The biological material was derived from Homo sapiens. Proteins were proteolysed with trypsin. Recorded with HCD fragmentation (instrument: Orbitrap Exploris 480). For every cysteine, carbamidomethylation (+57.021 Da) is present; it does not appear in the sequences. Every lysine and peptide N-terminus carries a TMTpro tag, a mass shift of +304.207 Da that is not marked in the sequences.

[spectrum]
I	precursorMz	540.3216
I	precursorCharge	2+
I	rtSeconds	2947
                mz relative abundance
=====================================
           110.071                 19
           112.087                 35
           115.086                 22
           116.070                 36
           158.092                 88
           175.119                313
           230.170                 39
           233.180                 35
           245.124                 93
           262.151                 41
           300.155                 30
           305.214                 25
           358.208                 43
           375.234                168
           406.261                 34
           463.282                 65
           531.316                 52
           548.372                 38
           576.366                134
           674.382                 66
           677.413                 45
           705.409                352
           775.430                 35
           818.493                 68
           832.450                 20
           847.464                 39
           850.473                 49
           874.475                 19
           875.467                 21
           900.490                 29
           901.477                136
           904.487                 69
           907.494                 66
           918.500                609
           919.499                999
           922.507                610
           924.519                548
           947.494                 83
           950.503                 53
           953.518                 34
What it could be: {"TGLELSR": "confident, 99%"}
Elemental formula: C40[13C]7H83N11[15N]2O15
Calculated mass: 1078.6307 Da
Explained intensity: 32%
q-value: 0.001
Protein's organism: Homo sapiens
Precursor neutral mass: 1078.629 Da
Stretches of unproven order: none
Fragment annotation:
* 175.119 = y1
* 262.151 = y2
* 375.234 = y3
* 674.382 = y6
* 406.261 = b1
* 463.282 = b2
* 576.366 = b3
* 705.409 = b4
* 818.493 = b5
* 158.092 = y1-NH3
* 245.124 = y2-NH3
* 358.208 = y3-NH3
* 548.372 = a3
* 677.413 = a4
* 531.316 = p-H2O++
* 300.155 = internal-GLE
* 112.087 = immonium R-NH3
* 305.214 = whole tag